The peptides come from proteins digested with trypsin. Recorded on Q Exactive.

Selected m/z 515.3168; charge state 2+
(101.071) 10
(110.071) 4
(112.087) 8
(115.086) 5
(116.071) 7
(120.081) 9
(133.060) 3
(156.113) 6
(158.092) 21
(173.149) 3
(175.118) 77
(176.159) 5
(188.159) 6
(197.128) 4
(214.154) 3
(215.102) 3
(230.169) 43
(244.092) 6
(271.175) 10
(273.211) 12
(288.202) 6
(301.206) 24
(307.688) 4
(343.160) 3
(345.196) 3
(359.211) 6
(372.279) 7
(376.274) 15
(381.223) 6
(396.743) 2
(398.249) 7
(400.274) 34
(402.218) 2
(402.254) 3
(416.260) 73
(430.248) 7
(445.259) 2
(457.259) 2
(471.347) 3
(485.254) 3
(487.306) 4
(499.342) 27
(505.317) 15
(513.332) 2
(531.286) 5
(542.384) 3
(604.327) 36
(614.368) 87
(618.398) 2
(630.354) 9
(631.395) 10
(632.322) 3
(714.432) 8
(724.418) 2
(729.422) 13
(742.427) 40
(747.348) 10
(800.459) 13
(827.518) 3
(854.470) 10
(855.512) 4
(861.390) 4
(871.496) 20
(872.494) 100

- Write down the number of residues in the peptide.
  Length: 7 residues.

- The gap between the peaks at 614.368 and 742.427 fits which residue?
  A gap of 128.059 fits glutamine (Q), residue mass 128.059.

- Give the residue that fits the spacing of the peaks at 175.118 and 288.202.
  It works out to 113.084, which fits leucine or isoleucine (L/I) (residue mass 113.084).

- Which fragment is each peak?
  101.071 immonium Q, 112.087 immonium R-NH3, 158.092 y1-NH3, 175.118 y1, 215.102 int VD, 230.169 tag ion, 244.092 int DQ, 271.175 y2-NH3, 273.211 a1, 288.202 y2, 301.206 b1, 343.160 int VDQ, 372.279 a2, 398.249 y3-H2O, 400.274 b2, 416.260 y3, 471.347 a3, 499.342 b3, 531.286 y4, 614.368 b4, 630.354 y5, 714.432 a5, 724.418 b5-H2O, 729.422 y6, 742.427 b5, 827.518 a6, 855.512 b6

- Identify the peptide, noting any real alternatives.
  #1 [TMT6plex]-AVVDQLR [high]

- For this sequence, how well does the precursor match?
  Expected m/z 515.3163; deviation +0.9 ppm.